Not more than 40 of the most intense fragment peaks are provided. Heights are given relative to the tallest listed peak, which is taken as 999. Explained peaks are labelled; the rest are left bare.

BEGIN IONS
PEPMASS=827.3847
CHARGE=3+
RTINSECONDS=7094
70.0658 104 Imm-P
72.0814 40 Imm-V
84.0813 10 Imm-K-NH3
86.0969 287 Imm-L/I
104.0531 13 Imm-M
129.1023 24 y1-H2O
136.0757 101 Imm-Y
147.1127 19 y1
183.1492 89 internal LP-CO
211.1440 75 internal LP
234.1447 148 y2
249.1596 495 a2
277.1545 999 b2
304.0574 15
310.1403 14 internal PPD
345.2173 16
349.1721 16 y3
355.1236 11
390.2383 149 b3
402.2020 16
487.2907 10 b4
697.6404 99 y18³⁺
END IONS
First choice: IYLPPDGNC(+57.02)LLSVMNHC(+57.02)FDSK
Probability: 0.90
Competing matches: n/a
Modified residues: carbamidomethylation on C9 and carbamidomethylation on C17
Monoisotopic mass: 2479.1334 Da
Explained intensity: 98%
Protein match: Phosphoketolase (CNAG_06923, J9VR37)
Protein positions: 572-592
Protein's organism: Cryptococcus neoformans

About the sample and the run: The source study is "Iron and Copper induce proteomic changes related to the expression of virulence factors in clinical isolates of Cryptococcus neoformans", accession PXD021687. Species: Cryptococcus neoformans VNI. The sample: strain: clinical isolate 2807 (VNI); material: cytoplasmic protein extract of yeast cells; medium: minimal medium. Protein cleavage by trypsin. Measurements were performed with Q Exactive HF as the instrument.